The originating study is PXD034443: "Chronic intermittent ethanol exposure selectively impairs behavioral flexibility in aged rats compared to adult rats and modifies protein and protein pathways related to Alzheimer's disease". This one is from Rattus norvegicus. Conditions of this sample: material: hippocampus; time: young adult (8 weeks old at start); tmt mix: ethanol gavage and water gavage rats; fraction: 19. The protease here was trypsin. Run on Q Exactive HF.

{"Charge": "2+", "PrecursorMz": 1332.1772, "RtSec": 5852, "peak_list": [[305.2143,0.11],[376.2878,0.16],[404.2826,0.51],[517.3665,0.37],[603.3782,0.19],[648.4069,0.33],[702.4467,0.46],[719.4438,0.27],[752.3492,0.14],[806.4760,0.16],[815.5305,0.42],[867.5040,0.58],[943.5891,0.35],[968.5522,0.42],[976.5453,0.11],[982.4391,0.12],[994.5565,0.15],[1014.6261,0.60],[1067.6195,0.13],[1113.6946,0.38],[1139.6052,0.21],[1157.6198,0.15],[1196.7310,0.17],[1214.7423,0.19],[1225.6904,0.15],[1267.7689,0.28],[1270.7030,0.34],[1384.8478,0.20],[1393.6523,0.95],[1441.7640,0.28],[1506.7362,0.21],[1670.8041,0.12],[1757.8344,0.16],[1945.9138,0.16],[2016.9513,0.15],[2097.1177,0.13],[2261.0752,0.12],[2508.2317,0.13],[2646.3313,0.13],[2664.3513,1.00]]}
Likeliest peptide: [+304.2071]-VLMASTSYLPSQVTEMFNQGR
Posterior probability: 99%
Elemental formula: C110[13C]7H188N28[15N]2O36S2
Precursor error: -0.8 ppm
Backbone bonds with an ion: 10 of 20
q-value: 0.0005
From protein: WD repeat domain phosphoinositide-interacting protein 2 (Wipi2, Q6AY57)
Location: 280-300
Protein's organism: Rattus norvegicus
Stretches of unproven order: T6-S7, P10-V13, T14-E15, M16-R21
Annotation:
305.2143: cleaved tag
376.2878: a1
404.2826: b1
517.3665: b2
648.4069: b3
719.4438: b4
752.3492: y6
806.4760: b5
976.5453: b7-H2O
982.4391: y8
994.5565: b7
1139.6052: b8-H2O
1157.6198: b8
1270.7030: b9
1393.6523: y12
1506.7362: y13